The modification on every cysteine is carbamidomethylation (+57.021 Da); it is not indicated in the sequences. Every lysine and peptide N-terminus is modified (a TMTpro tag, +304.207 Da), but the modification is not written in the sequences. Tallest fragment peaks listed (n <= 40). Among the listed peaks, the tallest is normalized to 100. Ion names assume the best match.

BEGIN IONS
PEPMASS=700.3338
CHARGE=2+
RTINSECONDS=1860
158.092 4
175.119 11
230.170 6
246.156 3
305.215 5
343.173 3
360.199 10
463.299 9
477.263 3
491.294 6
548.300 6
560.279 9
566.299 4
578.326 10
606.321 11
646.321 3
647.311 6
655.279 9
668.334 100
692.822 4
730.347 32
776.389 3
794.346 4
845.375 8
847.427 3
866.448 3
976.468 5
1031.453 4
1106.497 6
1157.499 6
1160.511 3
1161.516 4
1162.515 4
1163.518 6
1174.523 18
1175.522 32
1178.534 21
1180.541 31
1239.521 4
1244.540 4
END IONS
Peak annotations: 175.119 [y1 +R]; 246.156 [y2 +A]; 360.199 [y3 +N]; 560.279 [y5 +AE]; 647.311 [y6 +S]; 794.346 [y7 +M[Oxidation]]; 491.294 [b1 +W]; 606.321 [b2 +D]; 158.092 [y1-NH3]; 343.173 [y3-NH3]; 730.347 [y7-CH4SO]; 845.375 [y8-CH4SO]; 776.389 [b4-CH4SO]; 847.427 [b5-CH4SO]; 976.468 [b6-CH4SO]; 463.299 [a1]; 578.326 [a2]; 668.334 [precursor-CH4SO 2+]; 305.215 [tag ion]
Sequence: WDM[Oxidation]SAENAR
Conf.: very strong, 99%
Other candidates: none
Mods: oxidation on M3
Theoretical neutral mass: 1398.6523 Da
Matched intensity: 57%
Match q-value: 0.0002
From protein: Tyrosine-protein kinase BAZ1B (Baz1b, Q9Z277)
Species: Mus musculus
Residues the ladder does not order: A5-E6

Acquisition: The sample analysed here came from Mus musculus. The study compares seven quantitative proteomics strategies (label-free DDA, BoxCar, DIA, and several TMTpro methods including MS2, SPS-MS3, real-time search and complementary ion quantification) on cerebellum from wild type and Fmr1 knockout mice, a model of Fragile X Syndrome. Four biological replicates per genotype, each pooled from three mice, were prepared. In TMT runs all samples of both genotypes are multiplexed in one run. Digestion: trypsin. Mass spectrometer: Orbitrap Eclipse. Fragmentation method: HCD.